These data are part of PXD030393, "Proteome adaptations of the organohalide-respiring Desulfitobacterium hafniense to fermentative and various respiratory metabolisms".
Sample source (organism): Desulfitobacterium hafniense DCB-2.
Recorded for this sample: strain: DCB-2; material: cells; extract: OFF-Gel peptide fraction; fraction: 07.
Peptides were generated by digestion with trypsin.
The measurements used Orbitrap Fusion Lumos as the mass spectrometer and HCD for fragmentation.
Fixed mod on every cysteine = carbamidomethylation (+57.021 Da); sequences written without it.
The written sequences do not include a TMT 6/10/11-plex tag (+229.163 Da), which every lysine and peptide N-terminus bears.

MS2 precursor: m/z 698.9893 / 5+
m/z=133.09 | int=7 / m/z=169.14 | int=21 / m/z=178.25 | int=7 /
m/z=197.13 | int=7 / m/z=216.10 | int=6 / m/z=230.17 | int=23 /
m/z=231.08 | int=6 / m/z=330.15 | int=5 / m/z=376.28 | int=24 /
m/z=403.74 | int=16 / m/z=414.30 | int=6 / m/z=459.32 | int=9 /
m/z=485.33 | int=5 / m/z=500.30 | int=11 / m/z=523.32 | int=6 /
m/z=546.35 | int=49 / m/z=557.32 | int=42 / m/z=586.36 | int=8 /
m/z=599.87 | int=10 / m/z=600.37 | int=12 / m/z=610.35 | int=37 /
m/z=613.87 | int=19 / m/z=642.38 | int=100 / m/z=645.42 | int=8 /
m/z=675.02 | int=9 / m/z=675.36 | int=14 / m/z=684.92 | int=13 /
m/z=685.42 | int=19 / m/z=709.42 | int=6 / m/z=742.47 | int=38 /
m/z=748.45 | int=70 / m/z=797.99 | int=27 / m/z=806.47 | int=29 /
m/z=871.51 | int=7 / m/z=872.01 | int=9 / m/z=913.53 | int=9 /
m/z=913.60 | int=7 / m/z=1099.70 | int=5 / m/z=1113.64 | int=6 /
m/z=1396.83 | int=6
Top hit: EKGPENIGLVVM(+15.99)TITNNSAGGQPVSM(+15.99)K
Assignment confidence: 99%
PTMs: oxidation on M12 and oxidation on M26
Elemental formula: C141[13C]12H259N36[15N]3O48S2
Calculated mass: 3489.8780 Da
Precursor mass error: +9.2 ppm
Matched intensity: 81%
Bond coverage: 13 of 26
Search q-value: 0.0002
Taxon: Desulfitobacterium hafniense
Order not shown by the fragments: E1-E5, T13-Q22
Marked peaks:
169.14 → int PV-CO
197.13 → int PV
216.10 → int TN
230.17 → tag ion
376.28 → y1
403.74 → y5²⁺
459.32 → y2-CH4SO
500.30 → b5²⁺
523.32 → y2
546.35 → y3-CH4SO
557.32 → b6²⁺
610.35 → y3
613.87 → b7²⁺
642.38 → b8²⁺
645.42 → y4-CH4SO
709.42 → y4
742.47 → y5-CH4SO
748.45 → b10²⁺
797.99 → b11²⁺
806.47 → y5
871.51 → b12²⁺
872.01 → b12²⁺+i
913.53 → b13-NH3²⁺
1113.64 → b6
1396.83 → b9